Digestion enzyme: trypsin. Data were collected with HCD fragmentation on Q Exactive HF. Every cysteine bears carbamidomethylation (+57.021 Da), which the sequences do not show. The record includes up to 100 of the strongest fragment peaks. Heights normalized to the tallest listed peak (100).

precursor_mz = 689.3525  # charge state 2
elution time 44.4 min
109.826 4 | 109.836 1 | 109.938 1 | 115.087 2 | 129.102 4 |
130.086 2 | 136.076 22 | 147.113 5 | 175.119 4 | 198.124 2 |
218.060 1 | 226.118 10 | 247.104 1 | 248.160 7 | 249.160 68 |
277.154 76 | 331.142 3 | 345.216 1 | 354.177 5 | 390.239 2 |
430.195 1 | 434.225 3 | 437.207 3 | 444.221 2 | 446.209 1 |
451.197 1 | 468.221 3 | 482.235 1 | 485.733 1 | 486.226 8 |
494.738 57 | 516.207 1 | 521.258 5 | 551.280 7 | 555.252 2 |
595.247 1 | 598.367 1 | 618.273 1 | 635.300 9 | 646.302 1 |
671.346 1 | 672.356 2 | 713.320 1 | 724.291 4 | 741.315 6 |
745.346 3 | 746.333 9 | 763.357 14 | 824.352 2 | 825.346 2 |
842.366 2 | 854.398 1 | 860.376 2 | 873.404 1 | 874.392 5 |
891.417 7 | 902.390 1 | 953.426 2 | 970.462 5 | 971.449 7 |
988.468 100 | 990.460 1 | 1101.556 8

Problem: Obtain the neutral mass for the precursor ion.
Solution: Neutral mass: 1376.690 Da; formula: (m/z − 1.00728) × 2.

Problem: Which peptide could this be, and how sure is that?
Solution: YLIPQQNSGETK
P(correct): 99%

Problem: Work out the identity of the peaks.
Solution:
ion	m/z
y1-H2O	129.102
y1-NH3	130.086
Y immonium	136.076
y1	147.113
internal-PQ-CO	198.124
internal-PQ	226.118
y2	248.160
a2	249.160
b2	277.154
internal-PQQ	354.177
b3	390.239
y4	434.225
y8-H2O^2	437.207
y8^2	446.209
internal-PQQN	468.221
y9-H2O^2	485.733
y9-NH3^2	486.226
y9^2	494.738
y5	521.258
y10^2	551.280
internal-PQQNS	555.252
y6-NH3	618.273
y6	635.300
y7-H2O	745.346
y7-NH3	746.333
y7	763.357
y8-H2O	873.404
y8-NH3	874.392
y8	891.417
y9-H2O	970.462
y9-NH3	971.449
y9	988.468
y10	1101.556

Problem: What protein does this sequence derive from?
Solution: Alpha-glucosidase (PBR_1636, D8DVM9), residues 130 to 141.

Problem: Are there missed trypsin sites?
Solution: None.

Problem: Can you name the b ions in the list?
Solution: b2 and b3.

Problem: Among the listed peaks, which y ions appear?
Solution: y1, y2, y4, y5, y6, y7, y8, y9 and y10.